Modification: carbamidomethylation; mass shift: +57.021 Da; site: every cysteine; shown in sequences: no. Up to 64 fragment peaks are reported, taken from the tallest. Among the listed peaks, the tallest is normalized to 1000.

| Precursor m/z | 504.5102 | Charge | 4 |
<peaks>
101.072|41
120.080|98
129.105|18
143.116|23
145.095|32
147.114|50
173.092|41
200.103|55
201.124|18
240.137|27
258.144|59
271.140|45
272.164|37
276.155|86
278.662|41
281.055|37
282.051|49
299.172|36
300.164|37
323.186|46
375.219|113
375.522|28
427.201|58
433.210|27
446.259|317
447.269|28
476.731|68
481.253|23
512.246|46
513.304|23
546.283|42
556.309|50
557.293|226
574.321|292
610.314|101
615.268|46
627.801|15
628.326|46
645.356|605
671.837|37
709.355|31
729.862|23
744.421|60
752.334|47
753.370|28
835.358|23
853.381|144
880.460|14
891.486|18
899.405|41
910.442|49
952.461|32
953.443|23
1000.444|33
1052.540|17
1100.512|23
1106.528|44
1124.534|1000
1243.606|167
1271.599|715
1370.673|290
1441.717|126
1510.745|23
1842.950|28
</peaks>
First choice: TAVTHDREVDFVAQAVEK (0.99)
PTMs: none
Monoisotopic mass: 2014.0120 Da
Intensity explained: 81%
Bonds covered: 12 of 17
Order not shown by the fragments: T1-A2, T4-H5, D6-E8, V9-D10
Fragment matches:
101.072	imm(Q)
120.080	imm(F)
145.095	a2
147.114	y1
173.092	b2
200.103	int(AQ)
201.124	int(VT)
258.144	y2-H2O
271.140	int(AQA)
272.164	b3
276.155	y2
278.662	y5-H2O 2+
299.172	int(VAQ)
323.186	y6 2+
375.219	y3
375.522	b10 3+
433.210	int(DFVA)
446.259	y4
556.309	y5-H2O
557.293	y5-NH3
574.321	y5
627.801	b11-NH3 2+
628.326	y6-NH3
645.356	y6
744.421	y7
753.370	y13 2+
891.486	y8
910.442	b8
1106.528	b10-H2O
1124.534	b10
1243.606	a11
1271.599	b11
1370.673	b12
1441.717	b13
1842.950	y16

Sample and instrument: The biological source of the sample is Sus scrofa domesticus. Sperm pellets extracted in urea/thiourea/CHAPS buffer, cleaned by 1D SDS-PAGE, in-gel trypsin digestion; nanoLC C18 180 min gradient on TripleTOF 5600, data-dependent acquisition for the spectral library and SWATH for quantification. The sample: material: spermatozoa. Enzyme used for proteolysis: trypsin. Spectrometer: TripleTOF 5600.